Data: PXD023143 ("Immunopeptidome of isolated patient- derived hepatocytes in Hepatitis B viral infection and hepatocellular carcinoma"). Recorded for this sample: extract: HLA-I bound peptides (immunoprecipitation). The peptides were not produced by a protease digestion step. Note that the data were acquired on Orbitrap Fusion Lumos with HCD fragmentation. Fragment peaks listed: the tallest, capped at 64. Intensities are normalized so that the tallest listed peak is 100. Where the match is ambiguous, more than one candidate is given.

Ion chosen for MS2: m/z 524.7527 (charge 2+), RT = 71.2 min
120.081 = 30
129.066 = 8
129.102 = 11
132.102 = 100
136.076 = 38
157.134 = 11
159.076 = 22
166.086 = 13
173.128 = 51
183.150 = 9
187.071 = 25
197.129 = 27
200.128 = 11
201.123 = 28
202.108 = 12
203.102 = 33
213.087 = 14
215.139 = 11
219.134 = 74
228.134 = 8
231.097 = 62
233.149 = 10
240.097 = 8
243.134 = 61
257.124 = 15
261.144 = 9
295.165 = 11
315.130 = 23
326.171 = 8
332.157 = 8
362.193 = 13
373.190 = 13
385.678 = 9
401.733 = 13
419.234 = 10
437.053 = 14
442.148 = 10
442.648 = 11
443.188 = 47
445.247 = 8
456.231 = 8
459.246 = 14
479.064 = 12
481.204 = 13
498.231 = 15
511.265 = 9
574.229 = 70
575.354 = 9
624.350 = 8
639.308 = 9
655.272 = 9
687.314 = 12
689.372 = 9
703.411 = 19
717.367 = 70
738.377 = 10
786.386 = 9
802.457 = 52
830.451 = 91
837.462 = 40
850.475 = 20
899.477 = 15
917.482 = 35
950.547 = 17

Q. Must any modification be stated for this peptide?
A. The answer is no.

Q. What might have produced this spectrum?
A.
1. DAQQMITEI, firm

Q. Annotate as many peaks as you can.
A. 132.102 -> y1 | 159.076 -> a2 | 187.071 -> b2 | 243.134 -> y2-H2O | 261.144 -> y2 | 315.130 -> b3 | 362.193 -> y3 | 373.190 -> internal QMI | 443.188 -> b4 | 574.229 -> b5 | 687.314 -> b6

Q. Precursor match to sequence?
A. From the calculated m/z, 524.7526, an error of +0.2 ppm follows.